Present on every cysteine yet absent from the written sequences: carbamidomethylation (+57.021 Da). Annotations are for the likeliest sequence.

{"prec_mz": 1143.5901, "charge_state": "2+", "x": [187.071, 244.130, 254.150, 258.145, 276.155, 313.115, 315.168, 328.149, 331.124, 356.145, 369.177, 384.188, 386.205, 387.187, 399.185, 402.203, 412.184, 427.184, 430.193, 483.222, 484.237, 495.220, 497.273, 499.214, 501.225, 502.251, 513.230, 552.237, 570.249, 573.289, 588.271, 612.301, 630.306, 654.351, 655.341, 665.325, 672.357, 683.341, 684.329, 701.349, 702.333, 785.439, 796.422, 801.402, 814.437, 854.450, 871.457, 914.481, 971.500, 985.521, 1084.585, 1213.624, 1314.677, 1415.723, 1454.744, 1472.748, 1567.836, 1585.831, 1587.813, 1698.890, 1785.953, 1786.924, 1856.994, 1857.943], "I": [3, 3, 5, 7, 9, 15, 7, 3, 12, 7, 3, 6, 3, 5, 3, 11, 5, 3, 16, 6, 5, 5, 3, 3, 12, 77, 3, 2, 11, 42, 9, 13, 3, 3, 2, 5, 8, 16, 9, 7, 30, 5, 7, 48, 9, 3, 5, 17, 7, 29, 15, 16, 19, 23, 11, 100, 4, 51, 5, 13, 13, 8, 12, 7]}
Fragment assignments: 187.071: b2, 244.130: int. SGV, 258.145: y2-H2O, 276.155: y2, 313.115: b4-H2O, 315.168: int. ASGV, 331.124: b4, 356.145: int. PEE, 387.187: y3-H2O, 412.184: b5-H2O, 427.184: int. EAPE, 430.193: b5, 483.222: b6-H2O, 484.237: y4-H2O, 501.225: b6, 502.251: y4, 570.249: b7-H2O, 573.289: y5, 588.271: b7, 683.341: b8-H2O, 684.329: y6-H2O, 701.349: b8, 702.333: y6, 796.422: b9-H2O, 801.402: y7, 814.437: b9, 871.457: b10, 914.481: y8, 985.521: y9, 1084.585: y10, 1213.624: y11, 1314.677: y12, 1415.723: y13, 1454.744: y14-H2O, 1472.748: y14, 1567.836: y15-H2O, 1585.831: y15, 1698.890: y16, 1785.953: y17, 1856.994: y18
Rank 1: DASGVASLLGTTEVAIVEAPEEK - confident
Modifications: none; Formula: C98H164N24O38; Calculated monoisotopic mass: 2285.1638 Da; Share of listed intensity explained: 86%; Cleavages seen: 18 of 22

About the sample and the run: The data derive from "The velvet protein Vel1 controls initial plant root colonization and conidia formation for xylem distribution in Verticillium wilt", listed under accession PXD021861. Organism: Verticillium dahliae JR2. Mycelium grown 72 h in potato dextrose medium; lysate GFP-Trap pull-down, glycine elution, chloroform-methanol precipitation, RapiGest, trypsin digestion, StageTip cleanup; nanoLC on PepMap C18 50 cm column, Q Exactive HF, HCD, label-free quantification. Recorded for this sample: strain: JR2; material: mycelium; medium: potato dextrose medium; time: 72 h growth; extract: GFP-Trap affinity pull-down. The digestion used trypsin. Tandem mass spectra were obtained on Q Exactive HF. The software merged each recognised isotope cluster into one peak at charge 1.